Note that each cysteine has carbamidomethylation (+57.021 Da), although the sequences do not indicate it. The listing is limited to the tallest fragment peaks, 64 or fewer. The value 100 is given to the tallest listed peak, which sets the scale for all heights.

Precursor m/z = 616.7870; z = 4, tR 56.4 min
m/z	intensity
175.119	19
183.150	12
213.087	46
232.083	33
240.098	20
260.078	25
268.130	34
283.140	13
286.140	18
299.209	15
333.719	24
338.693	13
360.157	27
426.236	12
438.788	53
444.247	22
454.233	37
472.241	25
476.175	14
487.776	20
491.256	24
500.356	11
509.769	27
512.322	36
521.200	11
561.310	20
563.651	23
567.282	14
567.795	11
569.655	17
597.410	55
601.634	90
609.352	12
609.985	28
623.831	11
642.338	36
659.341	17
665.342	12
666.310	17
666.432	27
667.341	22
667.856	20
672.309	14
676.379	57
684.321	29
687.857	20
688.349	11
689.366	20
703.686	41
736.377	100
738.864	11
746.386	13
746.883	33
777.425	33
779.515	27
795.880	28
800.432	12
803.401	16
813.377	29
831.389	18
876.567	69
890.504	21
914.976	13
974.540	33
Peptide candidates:
1) EQDS(+79.97)PPMKPGALDAIREETGSR (0.90)
Mods: phosphorylation on S4
Formula: C98H163N30O40PS
Monoisotopic mass: 2463.1101 Da
Error: +3.6 ppm
Species: Mus musculus
Measured neutral mass: 2463.119 Da
Fragment assignments: y1 175.12; b2-H2O 240.10; y14(3+) 491.26; y9(2+) 509.77; y10(2+) 567.28; y17(3+) 609.99; y11(2+) 623.83; y18(3+) 642.34; y12(2+) 659.34; y13(2+) 687.86; y14(2+) 736.38; y15(2+) 800.43

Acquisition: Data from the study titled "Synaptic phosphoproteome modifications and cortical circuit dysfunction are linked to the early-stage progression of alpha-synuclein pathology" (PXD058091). Sample species: Mus musculus. Recorded for this sample: strain: C57; material: sensorimotor cortex homogenate; treatment: alpha-synuclein preformed fibrils; time: 3 months post-injection; extract: phosphopeptide enrichment (PolyMAC). Digestion enzyme: trypsin. Spectra from Orbitrap Fusion Lumos, fragmentation method HCD.